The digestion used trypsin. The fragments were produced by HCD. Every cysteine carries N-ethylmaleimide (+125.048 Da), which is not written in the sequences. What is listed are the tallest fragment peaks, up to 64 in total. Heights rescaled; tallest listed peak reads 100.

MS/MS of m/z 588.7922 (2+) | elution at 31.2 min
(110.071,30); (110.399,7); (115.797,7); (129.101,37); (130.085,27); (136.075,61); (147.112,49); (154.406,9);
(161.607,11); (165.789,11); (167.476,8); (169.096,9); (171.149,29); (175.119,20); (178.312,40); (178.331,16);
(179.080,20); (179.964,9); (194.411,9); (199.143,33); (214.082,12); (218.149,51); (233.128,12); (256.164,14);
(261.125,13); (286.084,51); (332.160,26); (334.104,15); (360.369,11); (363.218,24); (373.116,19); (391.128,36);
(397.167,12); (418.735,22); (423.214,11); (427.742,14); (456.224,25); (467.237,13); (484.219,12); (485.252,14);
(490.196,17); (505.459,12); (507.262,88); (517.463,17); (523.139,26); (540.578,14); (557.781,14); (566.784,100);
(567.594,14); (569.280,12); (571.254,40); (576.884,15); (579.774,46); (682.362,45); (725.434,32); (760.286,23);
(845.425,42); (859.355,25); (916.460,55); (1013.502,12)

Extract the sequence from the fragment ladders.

For the precursor at m/z 588.7922 in charge state 2+, the neutral mass is 1175.570 Da.

y ions in order from the C-terminus, measured from water plus a proton (19.018):
y1 175.119: +156.101 = R
y ion 569.280: +394.161 = an unassigned stretch
y ion 682.362: +113.082 = L/I
y ion 845.425: +163.063 = Y
y ion 916.460: +71.035 = A
y ion 1013.502: +97.042 = P
Last y ion to MH+: 163.08 = Y

Take a proton (1.007) as the start and read the b series from the N-terminus:
b2 261.125: +260.118 = tentatively L/I + M(+15.99), or P + Y, order unknown
b3 332.160: +71.035 = A

These singly charged ions give only part of the sequence: YPAYL<394.161>R. Mass does not tell L from I, so L stands for either.

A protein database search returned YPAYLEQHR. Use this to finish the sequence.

394.161 = EQH (calculated 394.160)
The whole peptide comes to 1175.572 Da, against 1175.570 measured.

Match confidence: secure
Interpreted peaks: y1 = 175.119, y4 = 569.280, y5 = 682.362, y6 = 845.425, y6 2+ = 423.214, y7 = 916.460, y8 = 1013.502, y8 2+ = 507.262, b2 = 261.125, b3 = 332.160, a2 = 233.128, immonium H = 110.071, immonium Y = 136.075